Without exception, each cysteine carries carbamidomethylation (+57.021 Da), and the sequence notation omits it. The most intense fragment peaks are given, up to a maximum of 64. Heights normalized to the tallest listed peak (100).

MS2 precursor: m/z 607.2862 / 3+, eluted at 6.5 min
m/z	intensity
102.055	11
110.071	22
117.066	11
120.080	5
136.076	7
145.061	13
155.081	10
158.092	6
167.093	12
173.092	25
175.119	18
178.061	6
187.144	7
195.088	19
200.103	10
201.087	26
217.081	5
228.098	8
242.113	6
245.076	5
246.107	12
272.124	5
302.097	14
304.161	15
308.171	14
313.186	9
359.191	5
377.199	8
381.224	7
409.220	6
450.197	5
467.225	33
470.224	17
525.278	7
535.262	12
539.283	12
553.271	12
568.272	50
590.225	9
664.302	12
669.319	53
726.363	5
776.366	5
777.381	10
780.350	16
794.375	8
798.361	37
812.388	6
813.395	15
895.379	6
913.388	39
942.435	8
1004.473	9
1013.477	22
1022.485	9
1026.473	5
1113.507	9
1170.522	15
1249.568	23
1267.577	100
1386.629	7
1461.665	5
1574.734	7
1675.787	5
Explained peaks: 175.119 y_1 +R, 304.161 y_2 +E, 467.225 y_3 +Y, 568.272 y_4 +T, 669.319 y_5 +T, 798.361 y_6 +E, 913.388 y_7 +D, 1026.473 y_8 +L, 1113.507 y_9 +S, 1170.522 y_10 +G, 1267.577 y_11 +P, 1461.665 y_13 +GH, 1574.734 y_14 +L, 1675.787 y_15 +T, 145.061 b_2 +SG, 246.107 b_3 +T, 359.191 b_4 +L, 553.271 b_6 +GH, 794.375 b_9 +PGS, 1022.485 b_11 +LD, 158.092 y_1-NH3, 450.197 y_3-NH3, 780.350 y_6-H2O, 895.379 y_7-H2O, 1249.568 y_11-H2O, 1386.629 y_12-H2O, 228.098 b_3-H2O, 535.262 b_6-H2O, 776.366 b_9-H2O, 1004.473 b_11-H2O, 117.066 a_2, 525.278 a_6, 155.081 int(PG), 167.093 int(GH-CO), 195.088 int(GH), 217.081 int(DE-CO), 242.113 int(PGS), 245.076 int(DE), 308.171 int(LGH), 409.220 int(TLGH), 470.224 int(PGSLD), 102.055 immonium E, 110.071 immonium H, 136.076 immonium Y
Shortlist:
- SGTLGHPGSLDETTYER (almost certain)
Precursor mass error: -0.9 ppm
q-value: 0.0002
Precursor neutral mass: 1818.837 Da
Residues the ladder does not order: S1-G2, G5-H6

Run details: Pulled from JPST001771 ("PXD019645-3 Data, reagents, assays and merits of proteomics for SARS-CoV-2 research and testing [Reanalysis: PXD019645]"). Recorded for this sample: material: cells. Protein digestion was performed with trypsin. The measurements were made on Orbitrap Fusion Lumos.